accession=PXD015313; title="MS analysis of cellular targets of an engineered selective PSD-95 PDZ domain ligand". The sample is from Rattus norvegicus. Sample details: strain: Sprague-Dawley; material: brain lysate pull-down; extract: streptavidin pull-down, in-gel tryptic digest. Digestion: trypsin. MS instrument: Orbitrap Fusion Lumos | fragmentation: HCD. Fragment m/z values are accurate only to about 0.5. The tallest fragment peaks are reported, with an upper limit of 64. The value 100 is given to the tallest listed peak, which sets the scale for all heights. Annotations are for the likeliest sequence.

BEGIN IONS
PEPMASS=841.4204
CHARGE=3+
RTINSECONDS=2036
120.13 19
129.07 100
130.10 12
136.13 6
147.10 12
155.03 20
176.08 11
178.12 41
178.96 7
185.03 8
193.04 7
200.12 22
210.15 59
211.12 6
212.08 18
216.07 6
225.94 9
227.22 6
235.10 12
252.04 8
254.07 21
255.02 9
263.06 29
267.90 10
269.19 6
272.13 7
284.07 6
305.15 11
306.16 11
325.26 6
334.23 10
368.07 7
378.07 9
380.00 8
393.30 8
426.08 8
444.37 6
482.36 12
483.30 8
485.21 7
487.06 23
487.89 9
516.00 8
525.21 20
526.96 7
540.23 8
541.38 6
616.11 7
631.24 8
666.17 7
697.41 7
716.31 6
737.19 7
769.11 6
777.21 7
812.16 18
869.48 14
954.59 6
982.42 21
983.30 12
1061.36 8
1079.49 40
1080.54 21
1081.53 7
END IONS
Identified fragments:
* 147.10 = y1
* 305.15 = y3
* 525.21 = y5
* 378.07 = y7²⁺
* 812.16 = y8
* 982.42 = y10
* 1079.49 = y11
* 540.23 = y11²⁺
* 263.06 = b2
* 334.23 = b3
* 516.00 = b10²⁺
* 129.07 = y1-H2O
* 737.19 = y7-H2O
* 697.41 = b7-H2O
* 235.10 = a2
* 120.13 = F immonium
* 136.13 = Y immonium
* 983.30 = y10 M+1
* 1080.54 = y11 M+1
Suggested sequence: FN(deam)AKPGVIDSKGDIPGLGDDGYGTK
How sure: 95%
Lower-ranked matches: none found
PTMs: deamidation on N2; Calculated mass: 2521.2336 Da; Precursor error: +2.3 ppm; Explained intensity: 42%; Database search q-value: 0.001; Order not shown by the fragments: F1-N2, K4-S10, K11-I14, G16-L17, G21-Y22, G23-T24